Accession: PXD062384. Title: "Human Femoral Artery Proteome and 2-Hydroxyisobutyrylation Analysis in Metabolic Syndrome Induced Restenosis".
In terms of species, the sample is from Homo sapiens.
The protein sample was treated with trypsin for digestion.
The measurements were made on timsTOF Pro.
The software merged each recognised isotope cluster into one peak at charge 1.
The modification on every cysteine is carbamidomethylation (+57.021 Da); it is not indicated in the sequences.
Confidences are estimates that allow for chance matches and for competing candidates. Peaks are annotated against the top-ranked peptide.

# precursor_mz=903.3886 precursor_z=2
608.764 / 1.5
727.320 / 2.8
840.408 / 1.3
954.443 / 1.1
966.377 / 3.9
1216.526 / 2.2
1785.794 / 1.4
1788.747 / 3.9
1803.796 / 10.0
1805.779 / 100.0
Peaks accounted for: 608.764 = y9^2, 727.320 = b6, 840.408 = b7, 954.443 = b8, 966.377 = y7, 1216.526 = y9, 1805.779 = precursor
First choice: TCQSLHINEMCQER (confidence 90%)
PTMs: only the fixed ones
Formula: C70H116N24O26S3
Calculated monoisotopic mass: 1804.7655 Da
Precursor error: -1.6 ppm
Backbone bonds with an ion: 4 of 13
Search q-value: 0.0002
Protein match: von Willebrand factor (VWF, P04275)
Protein positions: 311-324
Taxon: Homo sapiens
Order not shown by the fragments: T1-L5, E9-R14